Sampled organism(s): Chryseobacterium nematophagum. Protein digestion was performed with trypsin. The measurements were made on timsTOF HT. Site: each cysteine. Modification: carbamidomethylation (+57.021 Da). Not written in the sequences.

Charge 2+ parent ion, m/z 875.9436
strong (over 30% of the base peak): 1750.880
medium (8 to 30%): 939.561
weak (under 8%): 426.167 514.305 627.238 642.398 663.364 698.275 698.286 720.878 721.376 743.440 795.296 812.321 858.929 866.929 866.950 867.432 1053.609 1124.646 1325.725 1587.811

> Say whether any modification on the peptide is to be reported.
Modifications to report: none.

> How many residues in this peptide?
It has 16 residues.

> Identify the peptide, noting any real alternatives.
YFDSNANPVTKPAAQK 99%

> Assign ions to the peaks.
426.167 = b3 | 514.305 = y5 | 627.238 = b5 | 642.398 = y6 | 663.364 = y13²⁺ | 698.275 = b6 | 720.878 = y14²⁺ | 743.440 = y7 | 795.296 = b7-NH3 | 812.321 = b7 | 866.929 = parent-H2O²⁺ | 867.432 = parent-NH3²⁺ | 939.561 = y9 | 1053.609 = y10 | 1124.646 = y11 | 1325.725 = y13 | 1587.811 = y15 | 1750.880 = parent

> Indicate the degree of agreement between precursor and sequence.
A theoretical m/z of 875.9416 puts the error at +2.3 ppm.

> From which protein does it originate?
Insulinase family protein (D1632_15190, A0A3M7L815), residues 459 to 474.

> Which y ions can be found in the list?
y5, y6, y7, y9, y10, y11, y13, y14 and y15.